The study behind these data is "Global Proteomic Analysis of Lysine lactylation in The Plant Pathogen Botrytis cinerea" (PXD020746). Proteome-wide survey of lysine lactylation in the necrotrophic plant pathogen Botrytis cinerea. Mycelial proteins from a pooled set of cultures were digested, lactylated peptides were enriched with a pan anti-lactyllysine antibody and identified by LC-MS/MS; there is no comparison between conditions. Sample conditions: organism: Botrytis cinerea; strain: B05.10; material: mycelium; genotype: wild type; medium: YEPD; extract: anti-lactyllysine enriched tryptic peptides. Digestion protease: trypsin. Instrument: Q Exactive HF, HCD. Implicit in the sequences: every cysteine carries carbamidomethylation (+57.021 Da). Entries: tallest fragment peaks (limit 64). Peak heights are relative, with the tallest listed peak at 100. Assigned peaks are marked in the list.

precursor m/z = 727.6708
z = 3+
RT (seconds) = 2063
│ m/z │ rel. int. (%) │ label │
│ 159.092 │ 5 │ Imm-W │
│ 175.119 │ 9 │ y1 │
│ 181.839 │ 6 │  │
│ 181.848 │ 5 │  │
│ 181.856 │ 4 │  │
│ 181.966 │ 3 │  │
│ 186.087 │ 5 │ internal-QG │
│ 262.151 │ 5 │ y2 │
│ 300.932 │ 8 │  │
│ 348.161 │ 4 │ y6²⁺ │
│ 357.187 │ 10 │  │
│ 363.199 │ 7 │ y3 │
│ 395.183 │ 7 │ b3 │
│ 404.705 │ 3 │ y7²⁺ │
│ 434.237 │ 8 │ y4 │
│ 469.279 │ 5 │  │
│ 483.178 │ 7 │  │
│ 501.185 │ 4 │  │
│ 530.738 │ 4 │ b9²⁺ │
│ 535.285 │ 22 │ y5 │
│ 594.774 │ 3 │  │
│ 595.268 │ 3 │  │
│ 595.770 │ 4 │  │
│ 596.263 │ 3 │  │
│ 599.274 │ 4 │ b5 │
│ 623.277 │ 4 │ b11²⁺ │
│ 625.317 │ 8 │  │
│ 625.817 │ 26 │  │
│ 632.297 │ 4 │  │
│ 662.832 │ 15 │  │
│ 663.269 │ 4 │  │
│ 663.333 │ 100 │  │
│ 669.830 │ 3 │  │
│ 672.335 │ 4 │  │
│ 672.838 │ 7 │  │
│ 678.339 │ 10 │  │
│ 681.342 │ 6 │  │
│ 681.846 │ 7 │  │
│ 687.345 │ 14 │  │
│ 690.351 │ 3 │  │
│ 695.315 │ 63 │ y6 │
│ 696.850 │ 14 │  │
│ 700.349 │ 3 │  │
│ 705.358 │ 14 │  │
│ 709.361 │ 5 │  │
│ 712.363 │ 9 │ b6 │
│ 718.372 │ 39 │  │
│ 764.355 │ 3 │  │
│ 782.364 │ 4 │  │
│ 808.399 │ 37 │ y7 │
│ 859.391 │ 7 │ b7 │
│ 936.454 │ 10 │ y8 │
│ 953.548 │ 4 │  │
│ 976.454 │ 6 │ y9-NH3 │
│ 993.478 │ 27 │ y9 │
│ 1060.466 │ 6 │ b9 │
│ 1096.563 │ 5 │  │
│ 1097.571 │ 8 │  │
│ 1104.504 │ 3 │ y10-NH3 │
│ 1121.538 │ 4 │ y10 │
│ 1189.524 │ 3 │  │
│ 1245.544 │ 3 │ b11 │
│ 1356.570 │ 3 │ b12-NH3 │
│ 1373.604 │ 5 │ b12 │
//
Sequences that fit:
- WAHFGIM[Oxidation]SNQGQICTATSR, confident
Elemental formula: C92H141N29O29S2
Error: +0.7 ppm
Matched intensity: 42%
Bond coverage: 14 of 18
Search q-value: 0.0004
Measured neutral mass: 2179.991 Da